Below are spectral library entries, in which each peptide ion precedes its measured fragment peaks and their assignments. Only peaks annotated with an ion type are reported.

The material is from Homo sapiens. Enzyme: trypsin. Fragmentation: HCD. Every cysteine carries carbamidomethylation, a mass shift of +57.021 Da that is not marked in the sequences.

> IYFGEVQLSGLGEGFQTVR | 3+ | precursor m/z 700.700
120.082: 44 <imm F>;
136.076: 46 <imm Y>;
159.077: 4 <GE-CO internal>;
175.120: 25 <y(1)>;
177.102: 5 <FG-CO internal>;
183.114: 4 <LS-H2O internal>;
187.072: 18 <GE internal>;
201.124: 4 <LS internal>;
205.098: 4 <FG internal>;
228.135: 7 <VQ internal>;
242.150: 5 <QL internal>;
249.161: 69 <a(2)>;
274.188: 22 <y(2)>;
277.155: 41 <b(2)>;
286.143: 3 <GEV internal>;
300.156: 5 <LGE internal>;
333.157: 5 <GFQ internal>;
334.140: 6 <FGE internal>;
375.237: 37 <y(3)>;
485.283: 4 <y(4)-H2O>;
486.271: 5 <y(4)-NH3>;
503.295: 35 <y(4)>;
610.286: 9 <b(5)>;
650.366: 30 <y(5)>;
707.385: 100 <y(6)>;
818.412: 14 <y(7)-H2O>;
819.410: 18 <b(7)-H2O>;
836.436: 29 <y(7)>;
837.427: 35 <b(7)>;
893.449: 96 <y(8)>;
950.487: 6 <b(8)>;
1063.561: 9 <y(10)>;
1094.553: 17 <b(10)>;
1150.585: 6 <y(11)>;
1264.676: 5 <b(12)>
Posterior probability: 99%

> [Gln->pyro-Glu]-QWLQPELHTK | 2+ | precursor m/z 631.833
110.073: 3 <imm H>;
129.104: 5 <y(1)-H2O>;
130.087: 2 <y(1)-NH3>;
147.114: 3 <y(1)>;
239.117: 2 <HT internal>;
242.153: 13 <LQ internal>;
248.162: 3 <y(2)>;
270.126: 2 <a(2)>;
298.121: 7 <b(2)>;
367.211: 2 <y(3)-H2O>;
383.211: 9 <a(3)>;
385.220: 9 <y(3)>;
411.206: 23 <b(3)>;
417.730: 6 <y(7)-H2O^2>;
418.223: 9 <y(7)-NH3^2>;
428.230: 5 <WLQ internal>;
477.249: 9 <PELH internal>;
498.306: 8 <y(4)>;
578.298: 3 <PELHT internal>;
627.352: 2 <y(5)>;
706.397: 11 <y(6)-H2O>;
724.405: 100 <y(6)>;
834.454: 5 <y(7)-H2O>;
835.437: 15 <y(7)-NH3>;
852.464: 2 <y(7)>
Posterior probability: 99%

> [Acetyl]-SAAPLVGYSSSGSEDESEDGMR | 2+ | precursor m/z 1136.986
136.076: 3 <imm Y>;
169.099: 1 <AP internal>;
175.120: 10 <y(1)>;
183.077: 28 <b(2)-H2O>;
183.150: 27 <PL-CO internal>;
201.088: 21 <b(2)>;
211.145: 42 <PL internal>;
244.130: 8 <a(3)>;
254.114: 2 <b(3)-H2O>;
272.125: 60 <b(3)>;
306.162: 1 <y(2)>;
310.214: 34 <PLV internal>;
363.183: 47 <y(3)>;
367.236: 24 <PLVG internal>;
369.178: 53 <b(4)>;
381.249: 2 <APLV internal>;
454.268: 7 <a(5)>;
478.209: 13 <y(4)>;
482.263: 52 <b(5)>;
530.299: 3 <PLVGY internal>;
581.332: 32 <b(6)>;
607.255: 6 <y(5)>;
617.331: 3 <PLVGYS internal>;
638.355: 24 <b(7)>;
694.285: 20 <y(6)>;
801.420: 6 <b(8)>;
805.318: 2 <y(7)-H2O>;
823.329: 21 <y(7)>;
896.358: 2 <y(17)^2>;
938.356: 13 <y(8)>;
992.419: 6 <y(19)-H2O^2>;
1001.427: 25 <y(19)^2>;
1001.925: 48 <y(19)^2 13C>;
1154.437: 11 <y(10)>;
1211.456: 32 <y(11)>;
1298.480: 27 <y(12)>;
1385.519: 28 <y(13)>;
1454.550: 3 <y(14)-H2O>;
1455.537: 5 <y(14)-NH3>;
1472.551: 54 <y(14)>;
1635.612: 19 <y(15)>;
1674.613: 8 <y(16)-H2O>;
1692.640: 86 <y(16)>;
1693.635: 100 <y(16) 13C>;
1791.698: 17 <y(17)>;
2001.830: 16 <y(19)>
Posterior probability: 99%

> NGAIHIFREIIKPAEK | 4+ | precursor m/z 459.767
110.071: 24 <imm H>;
120.080: 4 <imm F>;
129.102: 100 <y(1)-H2O>;
130.086: 19 <y(1)-NH3>;
144.076: 5 <a(2)>;
147.112: 24 <y(1)>;
172.071: 8 <b(2)>;
222.626: 17 <y(4)^2>;
226.082: 3 <b(3)-NH3>;
243.108: 4 <b(3)>;
258.144: 20 <y(2)-H2O>;
276.154: 16 <y(2)>;
297.191: 2 <KPA internal>;
298.139: 19 <PAE internal>;
322.186: 3 <AIH internal>;
329.181: 2 <y(3)-H2O>;
347.191: 18 <y(3)>;
364.233: 2 <IHI internal>;
379.208: 3 <GAIH internal>;
426.233: 11 <y(4)-H2O>;
444.243: 67 <y(4)>;
494.291: 4 <y(12)^3>;
494.625: 5 <y(12)^3 13C>;
511.265: 3 <b(9)-NH3^2>;
546.301: 4 <IFRE internal>;
572.339: 7 <y(5)>;
615.864: 4 <y(10)^2>;
672.404: 9 <y(11)^2>;
685.421: 3 <y(6)>;
740.933: 5 <y(12)^2>
Posterior probability: 99%